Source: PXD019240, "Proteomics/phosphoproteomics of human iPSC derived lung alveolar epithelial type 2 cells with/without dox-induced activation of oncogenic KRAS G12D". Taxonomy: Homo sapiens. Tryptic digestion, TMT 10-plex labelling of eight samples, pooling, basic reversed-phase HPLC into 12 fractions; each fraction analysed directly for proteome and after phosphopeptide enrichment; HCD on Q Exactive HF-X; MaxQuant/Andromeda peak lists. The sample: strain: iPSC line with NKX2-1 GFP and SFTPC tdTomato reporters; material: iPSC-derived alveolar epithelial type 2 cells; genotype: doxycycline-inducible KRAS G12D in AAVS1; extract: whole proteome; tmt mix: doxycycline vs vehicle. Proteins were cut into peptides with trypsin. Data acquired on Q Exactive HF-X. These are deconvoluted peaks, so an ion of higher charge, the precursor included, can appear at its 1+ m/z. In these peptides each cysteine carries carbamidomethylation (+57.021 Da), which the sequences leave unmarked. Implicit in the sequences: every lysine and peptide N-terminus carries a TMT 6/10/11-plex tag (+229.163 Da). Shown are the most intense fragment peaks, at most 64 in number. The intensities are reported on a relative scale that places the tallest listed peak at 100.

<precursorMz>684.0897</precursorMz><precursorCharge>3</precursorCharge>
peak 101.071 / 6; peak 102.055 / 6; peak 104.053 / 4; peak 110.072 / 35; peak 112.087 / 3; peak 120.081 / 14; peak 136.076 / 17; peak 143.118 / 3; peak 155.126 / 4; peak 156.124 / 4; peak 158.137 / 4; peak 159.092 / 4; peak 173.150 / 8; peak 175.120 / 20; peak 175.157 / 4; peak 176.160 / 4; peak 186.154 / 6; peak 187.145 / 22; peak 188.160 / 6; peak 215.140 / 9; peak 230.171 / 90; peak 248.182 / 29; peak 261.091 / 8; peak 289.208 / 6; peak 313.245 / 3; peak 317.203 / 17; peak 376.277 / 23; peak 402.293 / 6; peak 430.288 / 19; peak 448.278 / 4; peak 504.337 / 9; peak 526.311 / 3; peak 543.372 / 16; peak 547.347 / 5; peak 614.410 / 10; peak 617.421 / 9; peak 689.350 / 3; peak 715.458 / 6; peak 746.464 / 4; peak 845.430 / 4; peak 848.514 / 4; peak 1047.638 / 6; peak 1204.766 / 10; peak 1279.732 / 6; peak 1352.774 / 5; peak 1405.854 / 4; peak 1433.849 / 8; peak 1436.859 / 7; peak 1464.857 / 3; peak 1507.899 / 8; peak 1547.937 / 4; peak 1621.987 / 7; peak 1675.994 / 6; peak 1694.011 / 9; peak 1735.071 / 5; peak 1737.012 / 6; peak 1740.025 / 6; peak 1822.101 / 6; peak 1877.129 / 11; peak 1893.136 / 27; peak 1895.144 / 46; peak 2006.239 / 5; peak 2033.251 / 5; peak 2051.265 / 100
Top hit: SLLATMKTELQK (high, 99%)
PTMs: only the fixed ones
Elemental formula: C83[13C]12H167N18[15N]3O25S
Theoretical neutral mass: 2049.2476 Da
Mass error: -0.2 ppm
Backbone bonds with an ion: 10 of 11
Protein: Desmoplakin (DSP, P15924)
Residues: 823-834
Order not shown by the fragments: K7-T8
Marked peaks: 376.277 y1, 504.337 y2, 617.421 y3, 746.464 y4, 1204.766 y6, 1436.859 y8, 1507.899 y9, 317.203 b1, 430.288 b2, 543.372 b3, 614.410 b4, 715.458 b5, 1433.849 b9, 289.208 a1, 402.293 a2, 1405.854 a9, 101.071 imm Q, 102.055 imm E, 104.053 imm M, 230.171 cleaved tag